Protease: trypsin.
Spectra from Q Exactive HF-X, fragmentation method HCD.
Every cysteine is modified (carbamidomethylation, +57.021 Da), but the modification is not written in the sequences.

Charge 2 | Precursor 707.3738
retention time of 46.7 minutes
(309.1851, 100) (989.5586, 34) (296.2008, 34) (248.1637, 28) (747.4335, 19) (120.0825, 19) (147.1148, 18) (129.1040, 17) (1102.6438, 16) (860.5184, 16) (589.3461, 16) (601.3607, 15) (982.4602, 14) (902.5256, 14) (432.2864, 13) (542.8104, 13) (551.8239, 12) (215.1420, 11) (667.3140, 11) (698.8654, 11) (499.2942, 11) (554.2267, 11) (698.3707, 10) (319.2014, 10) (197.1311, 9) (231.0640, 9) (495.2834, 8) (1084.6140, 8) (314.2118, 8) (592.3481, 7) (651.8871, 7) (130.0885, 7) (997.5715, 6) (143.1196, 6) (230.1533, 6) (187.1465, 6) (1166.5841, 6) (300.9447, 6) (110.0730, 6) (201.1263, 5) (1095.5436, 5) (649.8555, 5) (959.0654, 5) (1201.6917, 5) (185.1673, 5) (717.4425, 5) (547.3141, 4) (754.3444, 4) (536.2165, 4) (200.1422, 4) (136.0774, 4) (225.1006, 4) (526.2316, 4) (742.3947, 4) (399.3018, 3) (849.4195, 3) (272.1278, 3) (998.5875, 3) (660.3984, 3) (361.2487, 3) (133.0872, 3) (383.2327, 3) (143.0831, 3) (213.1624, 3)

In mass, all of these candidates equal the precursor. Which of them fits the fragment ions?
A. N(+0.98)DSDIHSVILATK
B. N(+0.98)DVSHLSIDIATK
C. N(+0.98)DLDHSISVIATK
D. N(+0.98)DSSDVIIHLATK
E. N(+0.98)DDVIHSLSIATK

B, that is, N(+0.98)DVSHLSIDIATK.

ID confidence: 99%
Fragment annotation: immonium H at 110.0730; y1-H2O at 129.1040; y1-NH3 at 130.0885; y1 at 147.1148; y2-H2O at 230.1533; b2 at 231.0640; y2 at 248.1637; internal LSI-H2O at 296.2008; internal LSI at 314.2118; y3 at 319.2014; y4 at 432.2864; y9 2+ at 499.2942; a5 at 526.2316; b5-H2O at 536.2165; y10 2+ at 542.8104; y5 at 547.3141; b5 at 554.2267; y11 2+ at 592.3481; y12 2+ at 649.8555; y6 at 660.3984; b6 at 667.3140; precursor-H2O 2+ at 698.3707; precursor-NH3 2+ at 698.8654; y7 at 747.4335; b7 at 754.3444; b8-H2O at 849.4195; y8 at 860.5184; b9 at 982.4602; y9 at 997.5715; y10 at 1084.6140; b10 at 1095.5436; b11 at 1166.5841